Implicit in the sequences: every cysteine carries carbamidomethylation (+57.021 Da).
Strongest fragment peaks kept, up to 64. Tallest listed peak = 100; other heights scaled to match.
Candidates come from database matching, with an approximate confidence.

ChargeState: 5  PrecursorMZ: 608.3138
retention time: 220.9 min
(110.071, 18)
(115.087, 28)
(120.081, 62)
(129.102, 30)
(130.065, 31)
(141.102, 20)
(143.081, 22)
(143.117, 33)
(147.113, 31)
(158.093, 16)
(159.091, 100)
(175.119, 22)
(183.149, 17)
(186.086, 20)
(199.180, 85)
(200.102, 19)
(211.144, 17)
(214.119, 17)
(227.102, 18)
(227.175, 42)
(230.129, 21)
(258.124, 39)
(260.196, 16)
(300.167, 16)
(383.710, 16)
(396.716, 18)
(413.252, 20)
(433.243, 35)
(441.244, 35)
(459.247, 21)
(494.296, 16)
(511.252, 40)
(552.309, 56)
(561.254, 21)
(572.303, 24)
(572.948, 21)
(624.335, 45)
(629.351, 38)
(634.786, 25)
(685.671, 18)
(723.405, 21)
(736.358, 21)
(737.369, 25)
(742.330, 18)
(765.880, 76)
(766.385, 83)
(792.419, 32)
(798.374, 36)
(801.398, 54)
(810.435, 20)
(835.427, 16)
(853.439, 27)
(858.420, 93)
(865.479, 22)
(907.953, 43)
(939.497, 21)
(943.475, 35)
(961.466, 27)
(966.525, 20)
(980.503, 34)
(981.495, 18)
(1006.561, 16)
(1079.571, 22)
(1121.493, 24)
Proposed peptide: AAGAGLPESVIWAVNAGGEAHVDVHGIHFR
Assignment confidence: 99%
PTMs: none
Error: +0.3 ppm
Bond coverage: 18 of 29
Protein: Malectin (MLEC, Q14165)
Neutral mass: 3036.533 Da
Annotation: 110.071: immonium H, 115.087: a_2, 120.081: immonium F, 143.081: b_2, 158.093: y_1-NH3, 159.091: immonium W, 175.119: y_1, 183.149: int LP-CO, 186.086: int NA, 200.102: b_3, 211.144: int LP, 214.119: int VN, 227.102: int PE, 230.129: y_3^2, 258.124: int WA, 383.710: y_6^2, 413.252: a_6, 433.243: y_7^2, 441.244: b_6, 459.247: y_3, 629.351: y_5, 736.358: b_9-H2O, 737.369: y_13^2, 765.880: y_14^2, 766.385: y_14^2 13C, 801.398: y_15^2, 835.427: b_10-H2O, 853.439: b_10, 858.420: y_16^2, 865.479: y_7, 907.953: y_17^2, 943.475: y_18^2, 966.525: b_11, 980.503: y_8, 1079.571: y_9

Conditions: The sample was prepared from Homo sapiens. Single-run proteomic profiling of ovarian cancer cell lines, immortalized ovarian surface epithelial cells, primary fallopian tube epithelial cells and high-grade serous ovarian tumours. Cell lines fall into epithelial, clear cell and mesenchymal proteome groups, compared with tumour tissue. Tandem mass spectra were obtained by HCD.